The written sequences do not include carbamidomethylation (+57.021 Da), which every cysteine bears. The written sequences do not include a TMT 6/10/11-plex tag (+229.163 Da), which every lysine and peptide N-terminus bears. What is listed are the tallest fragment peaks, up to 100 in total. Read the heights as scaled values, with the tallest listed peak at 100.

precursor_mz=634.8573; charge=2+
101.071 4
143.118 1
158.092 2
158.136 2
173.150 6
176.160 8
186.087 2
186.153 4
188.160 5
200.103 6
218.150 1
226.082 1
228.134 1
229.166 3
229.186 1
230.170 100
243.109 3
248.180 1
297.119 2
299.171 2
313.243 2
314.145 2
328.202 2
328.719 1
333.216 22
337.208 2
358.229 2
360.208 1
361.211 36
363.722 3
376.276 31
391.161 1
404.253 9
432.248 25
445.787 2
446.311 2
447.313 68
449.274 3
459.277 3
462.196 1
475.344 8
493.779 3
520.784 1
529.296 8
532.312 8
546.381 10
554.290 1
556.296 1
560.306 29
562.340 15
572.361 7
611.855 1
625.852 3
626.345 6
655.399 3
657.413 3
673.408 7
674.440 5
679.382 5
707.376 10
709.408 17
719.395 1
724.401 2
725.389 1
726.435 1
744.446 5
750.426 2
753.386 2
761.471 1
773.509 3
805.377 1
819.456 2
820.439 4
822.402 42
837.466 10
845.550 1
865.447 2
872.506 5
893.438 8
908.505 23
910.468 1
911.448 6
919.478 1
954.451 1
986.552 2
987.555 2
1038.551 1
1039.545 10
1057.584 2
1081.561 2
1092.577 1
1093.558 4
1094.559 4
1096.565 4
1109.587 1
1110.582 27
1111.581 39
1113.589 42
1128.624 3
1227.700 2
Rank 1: MAQFDAK [99%]
PTMs: only the fixed ones; Calculated monoisotopic mass: 1267.7000 Da; Intensity explained: 61%; Bond coverage: 6 of 6; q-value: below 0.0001; Precursor neutral mass: 1267.700 Da; Order not shown by the fragments: none
Fragment ions:
y1 376.276
y2 447.313
y3 562.340
y4 709.408
y5 837.466
y6 908.505
b1 361.211
b2 432.248
b3 560.306
b4 707.376
b5 822.402
b6 893.438
y5-18 819.456
y5-17 820.439
b5-17 805.377
a1 333.216
a2 404.253
a3 532.312
a4 679.382
a6 865.447
parent-18(2+) 625.852
parent-17(2+) 626.345
int. AQ 200.103
int. QFD 391.161
int. AQFD 462.196
Q immonium 101.071
intact tag 230.170

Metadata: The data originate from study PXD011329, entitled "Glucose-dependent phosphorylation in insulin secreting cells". Material from Rattus norvegicus was analysed. Sample details: strain: INS-1E; material: cell lysate; medium: Krebs-Ringer bicarbonate HEPES buffer; multiplexed conditions: high glucose 16.7 mM and low glucose 2.5 mM at 5, 30 and 60 min. The proteins were cleaved with trypsin. Instrument for these spectra: LTQ Orbitrap Elite.